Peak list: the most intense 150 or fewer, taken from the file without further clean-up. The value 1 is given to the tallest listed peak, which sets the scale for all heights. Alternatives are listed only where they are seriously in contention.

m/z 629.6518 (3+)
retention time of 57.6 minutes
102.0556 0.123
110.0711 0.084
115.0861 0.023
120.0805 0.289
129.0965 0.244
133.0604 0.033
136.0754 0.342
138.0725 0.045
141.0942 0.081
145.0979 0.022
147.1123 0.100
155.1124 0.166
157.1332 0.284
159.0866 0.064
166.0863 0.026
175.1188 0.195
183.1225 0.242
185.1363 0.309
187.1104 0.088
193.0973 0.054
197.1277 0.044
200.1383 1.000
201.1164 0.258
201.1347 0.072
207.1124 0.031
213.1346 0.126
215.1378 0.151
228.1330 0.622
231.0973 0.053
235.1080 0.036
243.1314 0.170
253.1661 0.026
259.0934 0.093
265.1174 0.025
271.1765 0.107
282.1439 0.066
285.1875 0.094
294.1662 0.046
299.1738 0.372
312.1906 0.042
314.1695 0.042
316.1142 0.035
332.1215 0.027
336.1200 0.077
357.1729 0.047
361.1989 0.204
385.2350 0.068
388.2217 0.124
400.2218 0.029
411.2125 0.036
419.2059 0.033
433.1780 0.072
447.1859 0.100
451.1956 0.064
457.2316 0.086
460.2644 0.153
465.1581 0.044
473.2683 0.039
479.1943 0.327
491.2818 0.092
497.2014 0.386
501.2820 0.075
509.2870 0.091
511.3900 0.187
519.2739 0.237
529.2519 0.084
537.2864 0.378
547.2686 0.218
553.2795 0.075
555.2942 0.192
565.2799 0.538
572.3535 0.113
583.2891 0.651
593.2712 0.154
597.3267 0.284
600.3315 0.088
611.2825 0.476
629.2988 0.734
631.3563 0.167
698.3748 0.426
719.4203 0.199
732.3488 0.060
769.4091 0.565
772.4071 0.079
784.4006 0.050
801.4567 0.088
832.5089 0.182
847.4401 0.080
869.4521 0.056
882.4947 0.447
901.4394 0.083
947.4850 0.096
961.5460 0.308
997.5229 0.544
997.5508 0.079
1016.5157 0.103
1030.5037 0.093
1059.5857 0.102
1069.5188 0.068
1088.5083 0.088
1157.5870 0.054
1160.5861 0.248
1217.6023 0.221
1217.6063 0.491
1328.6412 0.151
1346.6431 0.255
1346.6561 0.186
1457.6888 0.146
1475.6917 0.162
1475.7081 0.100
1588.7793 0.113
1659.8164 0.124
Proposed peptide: NLALEEGYDLATHVWR [confident, 99%]
Calculated mass: 1885.9323 Da
Intensity explained: 39%
Bond coverage: 14 of 15
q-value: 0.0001
Measured neutral mass: 1885.934 Da
Marked peaks: 175.1188: y1 | 361.1989: y2 | 460.2644: y3 | 597.3267: y4 | 698.3748: y5 | 769.4091: y6 | 882.4947: y7 | 997.5229: y8 | 1160.5861: y9 | 1217.6063: y10 | 1346.6431: y11 | 1475.6917: y12 | 1588.7793: y13 | 1659.8164: y14 | 228.1330: b2 | 299.1738: b3 | 1328.6412: y11-H2O | 1457.6888: y12-H2O | 282.1439: b3-NH3 | 200.1383: a2 | 271.1765: a3 | 314.1695: int ALE | 316.1142: int EEG | 336.1200: int GYD | 102.0556: imm. E | 110.0711: imm. H | 136.0754: imm. Y

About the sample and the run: Protein cleavage by trypsin.